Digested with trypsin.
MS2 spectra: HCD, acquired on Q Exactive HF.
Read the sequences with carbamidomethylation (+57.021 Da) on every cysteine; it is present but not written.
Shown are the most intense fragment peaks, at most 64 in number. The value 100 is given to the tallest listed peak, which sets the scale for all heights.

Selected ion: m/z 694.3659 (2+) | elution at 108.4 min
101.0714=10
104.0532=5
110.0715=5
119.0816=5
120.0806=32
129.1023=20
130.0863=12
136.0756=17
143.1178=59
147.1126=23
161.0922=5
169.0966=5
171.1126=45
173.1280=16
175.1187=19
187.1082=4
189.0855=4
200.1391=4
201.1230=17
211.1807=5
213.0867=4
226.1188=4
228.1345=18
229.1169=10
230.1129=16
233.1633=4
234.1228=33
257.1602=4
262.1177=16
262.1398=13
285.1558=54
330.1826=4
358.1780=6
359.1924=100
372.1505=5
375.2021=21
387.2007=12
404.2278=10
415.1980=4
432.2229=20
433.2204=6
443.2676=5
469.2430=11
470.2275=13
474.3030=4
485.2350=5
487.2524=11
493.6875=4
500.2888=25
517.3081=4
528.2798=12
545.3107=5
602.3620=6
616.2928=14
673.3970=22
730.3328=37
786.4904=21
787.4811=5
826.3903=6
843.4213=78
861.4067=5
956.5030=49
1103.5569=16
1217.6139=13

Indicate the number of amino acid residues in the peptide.
It has 12 residues.

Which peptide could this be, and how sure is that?
GLNFLLNEQPDK
Match confidence: 0.99

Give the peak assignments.
101.0714: Imm-Q
120.0806: Imm-F
129.1023: y1-H2O
130.0863: y1-NH3
143.1178: a2
147.1126: y1
171.1126: b2
200.1391: int LN-CO
213.0867: int PD
226.1188: int QP
228.1345: int LN
234.1228: int NF-CO
257.1602: a3
262.1177: int NF
262.1398: y2
285.1558: b3
359.1924: y3
372.1505: int NEQ
375.2021: int LNF
404.2278: a4
415.1980: b4-NH3
432.2229: b4
469.2430: y4-H2O
470.2275: y4-NH3
485.2350: int LNEQ
487.2524: y4
528.2798: b5-NH3
545.3107: b5
616.2928: y5
730.3328: y6
826.3903: y7-NH3
843.4213: y7
956.5030: y8
1217.6139: y10

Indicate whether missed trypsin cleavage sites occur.
There are none.

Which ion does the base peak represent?
m/z 359.1924 is due to y3, that is, the last 3 residues (PDK), charge 1+.

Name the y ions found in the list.
y1, y2, y3, y4, y5, y6, y7, y8 and y10.